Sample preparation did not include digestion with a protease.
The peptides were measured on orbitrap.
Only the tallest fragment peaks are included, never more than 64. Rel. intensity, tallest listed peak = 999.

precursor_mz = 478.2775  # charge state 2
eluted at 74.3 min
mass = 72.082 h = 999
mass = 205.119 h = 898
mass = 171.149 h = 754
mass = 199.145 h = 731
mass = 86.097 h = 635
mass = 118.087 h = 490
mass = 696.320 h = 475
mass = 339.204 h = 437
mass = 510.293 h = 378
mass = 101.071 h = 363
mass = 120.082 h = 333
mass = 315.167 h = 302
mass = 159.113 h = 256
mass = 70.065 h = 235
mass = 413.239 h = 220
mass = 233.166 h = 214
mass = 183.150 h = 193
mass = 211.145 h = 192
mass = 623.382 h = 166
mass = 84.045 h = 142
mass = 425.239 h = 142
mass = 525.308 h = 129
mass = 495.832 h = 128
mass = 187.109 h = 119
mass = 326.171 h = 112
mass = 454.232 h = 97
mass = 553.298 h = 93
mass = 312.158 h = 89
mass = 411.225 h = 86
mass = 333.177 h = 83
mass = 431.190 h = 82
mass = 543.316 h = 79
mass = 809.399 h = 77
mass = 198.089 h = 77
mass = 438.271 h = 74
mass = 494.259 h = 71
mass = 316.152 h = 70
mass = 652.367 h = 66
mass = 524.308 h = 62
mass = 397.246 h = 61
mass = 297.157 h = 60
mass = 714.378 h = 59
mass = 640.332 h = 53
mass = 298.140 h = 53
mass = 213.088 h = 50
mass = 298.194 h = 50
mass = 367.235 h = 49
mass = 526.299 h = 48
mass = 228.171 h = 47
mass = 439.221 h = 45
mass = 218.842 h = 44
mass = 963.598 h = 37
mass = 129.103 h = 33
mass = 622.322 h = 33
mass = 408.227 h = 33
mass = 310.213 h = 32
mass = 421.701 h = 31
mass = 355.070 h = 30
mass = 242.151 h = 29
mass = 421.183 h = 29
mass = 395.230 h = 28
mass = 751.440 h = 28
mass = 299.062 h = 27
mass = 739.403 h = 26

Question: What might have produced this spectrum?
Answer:
1. VVVDPIQSV (0.99)

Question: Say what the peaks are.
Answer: y1 (118.087), y2 (205.119), y3 (333.177), y5 (543.316), b2 (199.145), b4 (413.239), b5 (510.293), b6 (623.382), b7 (751.440), y2-H2O (187.109), y3-H2O (315.167), y3-NH3 (316.152), y5-H2O (525.308), y6-H2O (640.332), y7-H2O (739.403), b4-H2O (395.230), a2 (171.149), int. PI-CO (183.150), int. PI (211.145), int. DP (213.088), int. IQ (242.151), int. VDP (312.158), int. DPI (326.171), int. PIQ (339.204), int. VVDP (411.225), int. VDPI (425.239), int. DPIQ (454.232), immonium P (70.065), immonium V (72.082), immonium Q-NH3 (84.045), immonium L/I (86.097), immonium Q (101.071)

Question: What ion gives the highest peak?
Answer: The peak at m/z 72.082 belongs to immonium V, i.e. the immonium ion of valine.

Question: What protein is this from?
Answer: 26S proteasome non-ATPase regulatory subunit 14 (PSMD14, O00487), residues 143 to 151.

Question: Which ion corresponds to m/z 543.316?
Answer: Ion: y5. m/z: 543.316. Corresponds to the last 5 residues (PIQSV), charge 1+.